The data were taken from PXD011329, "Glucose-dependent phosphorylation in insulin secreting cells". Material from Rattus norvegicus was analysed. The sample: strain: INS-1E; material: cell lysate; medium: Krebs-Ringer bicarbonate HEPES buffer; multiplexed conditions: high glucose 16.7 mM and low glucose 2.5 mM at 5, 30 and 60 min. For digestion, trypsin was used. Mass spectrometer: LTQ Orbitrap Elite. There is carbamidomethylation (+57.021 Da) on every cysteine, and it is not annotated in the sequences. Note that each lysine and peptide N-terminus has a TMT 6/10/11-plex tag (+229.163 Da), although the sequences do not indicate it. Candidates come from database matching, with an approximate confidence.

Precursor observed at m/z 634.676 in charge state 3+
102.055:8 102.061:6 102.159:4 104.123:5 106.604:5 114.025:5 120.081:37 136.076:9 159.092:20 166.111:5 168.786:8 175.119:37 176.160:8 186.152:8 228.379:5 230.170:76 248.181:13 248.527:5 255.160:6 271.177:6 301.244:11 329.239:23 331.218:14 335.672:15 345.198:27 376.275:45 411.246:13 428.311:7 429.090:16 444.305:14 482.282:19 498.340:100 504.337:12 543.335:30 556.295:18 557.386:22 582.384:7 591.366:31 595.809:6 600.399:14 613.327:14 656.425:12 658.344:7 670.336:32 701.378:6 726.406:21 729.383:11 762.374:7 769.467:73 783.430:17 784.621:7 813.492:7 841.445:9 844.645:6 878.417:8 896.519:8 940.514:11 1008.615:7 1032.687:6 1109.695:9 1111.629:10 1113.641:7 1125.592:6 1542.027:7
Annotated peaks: 230.170 intact tag | 376.275 y1 | 670.336 b4 | 591.366 y3 | 345.198 b1 | 159.092 immonium W | 556.295 b3 | 783.430 b5 | 504.337 y2 | 896.519 b6 | 1125.592 b8
Rank 1: DPNNLLNDWSQK
Certainty: 99%
Other contenders: n/a
Molecular formula: C78[13C]8H134N20[15N]2O26; Theoretical neutral mass: 1901.0049 Da; Order not shown by the fragments: P2-N3, N7-D8